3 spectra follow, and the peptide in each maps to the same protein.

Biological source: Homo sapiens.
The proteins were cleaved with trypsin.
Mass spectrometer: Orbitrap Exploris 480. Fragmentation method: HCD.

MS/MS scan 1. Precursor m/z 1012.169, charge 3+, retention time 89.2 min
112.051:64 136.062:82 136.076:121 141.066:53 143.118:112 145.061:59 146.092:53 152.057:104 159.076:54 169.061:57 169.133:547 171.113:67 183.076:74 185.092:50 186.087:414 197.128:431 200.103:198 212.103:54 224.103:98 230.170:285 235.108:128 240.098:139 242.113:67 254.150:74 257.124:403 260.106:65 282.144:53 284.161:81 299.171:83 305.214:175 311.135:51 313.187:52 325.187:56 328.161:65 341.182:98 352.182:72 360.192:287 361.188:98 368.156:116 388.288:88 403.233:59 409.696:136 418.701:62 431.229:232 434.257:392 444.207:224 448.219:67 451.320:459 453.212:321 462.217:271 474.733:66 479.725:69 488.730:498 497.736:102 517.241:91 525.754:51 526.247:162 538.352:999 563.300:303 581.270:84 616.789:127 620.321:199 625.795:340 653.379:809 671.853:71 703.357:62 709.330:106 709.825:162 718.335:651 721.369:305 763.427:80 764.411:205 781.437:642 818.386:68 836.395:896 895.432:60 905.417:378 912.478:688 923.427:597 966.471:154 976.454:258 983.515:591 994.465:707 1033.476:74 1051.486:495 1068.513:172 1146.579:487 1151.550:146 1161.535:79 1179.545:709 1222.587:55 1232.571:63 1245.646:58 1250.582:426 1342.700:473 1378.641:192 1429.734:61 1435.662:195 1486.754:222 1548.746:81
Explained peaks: Imm-Y 136.08; internal GT-H2O 141.07; internal GI-CO 143.12; internal GS 145.06; internal GT 159.08; internal PV-CO 169.13; internal GI 171.11; internal SP 185.09; internal GQ 186.09; internal PV 197.13; internal QA 200.10; internal GSP-H2O 224.10; internal YA 235.11; internal GSP 242.11; internal AGQ 257.12; internal MQ 260.11; internal SPV 284.16; internal QGI 299.17; whole tag 305.21; internal QAQ 328.16; internal GSPV 341.18; internal PVY 360.19; internal PVYA 431.23; b1 434.26; y1 451.32; y2 538.35; b2 563.30; b3 620.32; y3 653.38; y9²⁺ 671.85; b4-H2O 703.36; b4 721.37; y4-H2O 763.43; y4-NH3 764.41; y4 781.44; b5-H2O 818.39; b5 836.40; a6 895.43; b6-H2O 905.42; y5 912.48; b6 923.43; a7 966.47; b7-H2O 976.45; y6 983.52; b7 994.47; b8-H2O 1033.48; b8 1051.49; y7 1146.58; a9 1151.55; b9-H2O 1161.54; b9 1179.55; a10 1222.59; b10-H2O 1232.57; y8 1245.65; b10 1250.58; y9 1342.70; b11 1378.64; y10 1429.73; b12 1435.66; y11 1486.75; b13 1548.75
Possible sequences:
  (+304.21)-EEGTDSAGQAQGIGSPVYAMQDSK(+304.21) - secure

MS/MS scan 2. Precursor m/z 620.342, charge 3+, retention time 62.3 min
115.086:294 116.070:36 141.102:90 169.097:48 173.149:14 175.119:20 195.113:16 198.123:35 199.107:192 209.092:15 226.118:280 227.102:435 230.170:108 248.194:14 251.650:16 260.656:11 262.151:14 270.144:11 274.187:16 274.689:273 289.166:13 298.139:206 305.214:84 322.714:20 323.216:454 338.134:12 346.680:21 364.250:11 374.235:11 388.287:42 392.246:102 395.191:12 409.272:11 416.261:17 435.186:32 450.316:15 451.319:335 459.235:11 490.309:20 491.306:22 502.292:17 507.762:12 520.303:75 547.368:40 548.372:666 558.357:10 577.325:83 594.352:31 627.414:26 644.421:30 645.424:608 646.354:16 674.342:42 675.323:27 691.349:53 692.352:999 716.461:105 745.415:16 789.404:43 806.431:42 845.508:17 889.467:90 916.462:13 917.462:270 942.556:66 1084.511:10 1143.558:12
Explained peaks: internal AP-CO 141.10; internal AP 169.10; internal PP 195.11; internal PQ-CO 198.12; internal PE-CO 199.11; internal PE-H2O 209.09; internal PQ 226.12; internal PE 227.10; y2²⁺ 274.69; internal PEA 298.14; whole tag 305.21; y3²⁺ 323.22; a1 364.25; b1 392.25; internal PEAP 395.19; y1 451.32; b2-H2O 502.29; b2 520.30; y2 548.37; b3 577.33; y3-H2O 627.41; y3 645.42; b4-H2O 674.34; b4-NH3 675.32; b4 692.35; y4 716.46; b5 789.40; y5 845.51; a6 889.47; b6 917.46; y6 942.56; b8 1143.56
Possible sequences:
  (+304.21)-SQGDPQPEAPPK(+304.21) - secure

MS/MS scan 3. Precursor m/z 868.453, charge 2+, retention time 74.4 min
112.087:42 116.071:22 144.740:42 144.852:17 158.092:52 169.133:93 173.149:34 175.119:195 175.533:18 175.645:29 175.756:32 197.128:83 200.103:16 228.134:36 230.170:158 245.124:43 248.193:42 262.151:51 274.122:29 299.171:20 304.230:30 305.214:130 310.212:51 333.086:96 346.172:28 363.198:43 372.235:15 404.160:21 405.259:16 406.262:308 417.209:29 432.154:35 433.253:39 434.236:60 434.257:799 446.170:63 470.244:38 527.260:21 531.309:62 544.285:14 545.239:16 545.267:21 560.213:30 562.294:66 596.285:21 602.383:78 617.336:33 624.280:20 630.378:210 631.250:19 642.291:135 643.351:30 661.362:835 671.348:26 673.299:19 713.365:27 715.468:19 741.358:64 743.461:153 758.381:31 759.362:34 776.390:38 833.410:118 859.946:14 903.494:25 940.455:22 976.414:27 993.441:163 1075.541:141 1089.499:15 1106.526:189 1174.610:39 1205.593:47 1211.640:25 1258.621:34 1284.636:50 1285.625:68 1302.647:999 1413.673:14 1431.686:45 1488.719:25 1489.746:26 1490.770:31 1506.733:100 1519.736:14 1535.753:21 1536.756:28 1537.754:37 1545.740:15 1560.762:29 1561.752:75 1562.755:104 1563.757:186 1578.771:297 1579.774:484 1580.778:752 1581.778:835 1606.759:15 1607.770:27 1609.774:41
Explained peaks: Imm-R-NH3 112.09; y1-NH3 158.09; internal PV-CO 169.13; y1 175.12; internal PV 197.13; internal QA 200.10; internal VQ 228.13; y2-NH3 245.12; y2 262.15; internal LC(+57.02) 274.12; internal VQA 299.17; whole tag 305.21; internal PVL 310.21; internal C(+57.02)GD 333.09; y3-NH3 346.17; y3 363.20; a1 406.26; y8²⁺ 417.21; internal C(+57.02)GDV 432.15; y4 434.24; b1 434.26; internal LC(+57.02)GD 446.17; internal PVLC(+57.02) 470.24; internal PVLC(+57.02)G 527.26; b2 531.31; y5-H2O 544.29; y5-NH3 545.27; y5 562.29; a3 602.38; b3 630.38; internal PVLC(+57.02)GD 642.29; y6-H2O 643.35; y6 661.36; a4 715.47; b4 743.46; y7-H2O 758.38; y7-NH3 759.36; y7 776.39; y8 833.41; prec-NH3²⁺ 859.95; b5 903.49; y9-NH3 976.41; y9 993.44; b7 1075.54; y10-NH3 1089.50; y10 1106.53; b8 1174.61; y11 1205.59
Possible sequences:
  (+304.21)-EPVLC(+57.02)GDVQATSR - secure

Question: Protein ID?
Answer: Xin actin-binding repeat-containing protein 1 (XIRP1, Q702N8).